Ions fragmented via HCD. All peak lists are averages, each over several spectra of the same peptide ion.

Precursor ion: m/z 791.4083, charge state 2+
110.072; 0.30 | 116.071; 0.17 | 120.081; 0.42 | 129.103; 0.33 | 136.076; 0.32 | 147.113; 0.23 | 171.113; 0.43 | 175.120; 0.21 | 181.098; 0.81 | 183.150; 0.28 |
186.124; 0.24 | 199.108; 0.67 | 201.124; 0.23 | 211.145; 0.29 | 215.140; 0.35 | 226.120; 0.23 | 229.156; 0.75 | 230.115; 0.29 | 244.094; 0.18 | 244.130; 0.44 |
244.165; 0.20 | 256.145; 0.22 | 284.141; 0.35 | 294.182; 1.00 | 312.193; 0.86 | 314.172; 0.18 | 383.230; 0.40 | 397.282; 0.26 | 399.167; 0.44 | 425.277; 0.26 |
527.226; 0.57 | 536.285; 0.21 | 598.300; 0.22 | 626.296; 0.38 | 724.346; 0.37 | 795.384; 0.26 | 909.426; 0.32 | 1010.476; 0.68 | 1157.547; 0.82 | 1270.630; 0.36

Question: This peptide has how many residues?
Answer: It contains 14 residues.

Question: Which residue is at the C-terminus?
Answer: It is lysine (K).

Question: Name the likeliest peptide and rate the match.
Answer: PTLLFTNAGMNQFK, probability 0.99

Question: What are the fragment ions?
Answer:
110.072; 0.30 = unassigned | 116.071; 0.17 = unassigned | 120.081; 0.42 = imm. F | 129.103; 0.33 = y1-H2O | 136.076; 0.32 = unassigned | 147.113; 0.23 = y1 | 171.113; 0.43 = a2 | 175.120; 0.21 = unassigned | 181.098; 0.81 = b2-H2O | 183.150; 0.28 = unassigned |
186.124; 0.24 = unassigned | 199.108; 0.67 = b2 | 201.124; 0.23 = unassigned | 211.145; 0.29 = unassigned | 215.140; 0.35 = int TL | 226.120; 0.23 = unassigned | 229.156; 0.75 = unassigned | 230.115; 0.29 = unassigned | 244.094; 0.18 = unassigned | 244.130; 0.44 = unassigned |
244.165; 0.20 = unassigned | 256.145; 0.22 = unassigned | 284.141; 0.35 = unassigned | 294.182; 1.00 = y2 | 312.193; 0.86 = b3 | 314.172; 0.18 = unassigned | 383.230; 0.40 = unassigned | 397.282; 0.26 = a4 | 399.167; 0.44 = unassigned | 425.277; 0.26 = b4 |
527.226; 0.57 = unassigned | 536.285; 0.21 = y4 | 598.300; 0.22 = unassigned | 626.296; 0.38 = unassigned | 724.346; 0.37 = y6 | 795.384; 0.26 = y7 | 909.426; 0.32 = y8 | 1010.476; 0.68 = y9 | 1157.547; 0.82 = y10 | 1270.630; 0.36 = y11

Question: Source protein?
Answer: Alanine--tRNA ligase (alaS, P00957), residues 35 to 48.

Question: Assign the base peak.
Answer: The ion observed at m/z 294.182 is y2. It represents the last 2 residues (FK), charge 1+.

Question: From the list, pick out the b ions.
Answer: b2, b3 and b4.

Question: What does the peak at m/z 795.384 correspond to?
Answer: m/z 795.384 is identified as y7, representing the last 7 residues (AGMNQFK), charge 1+.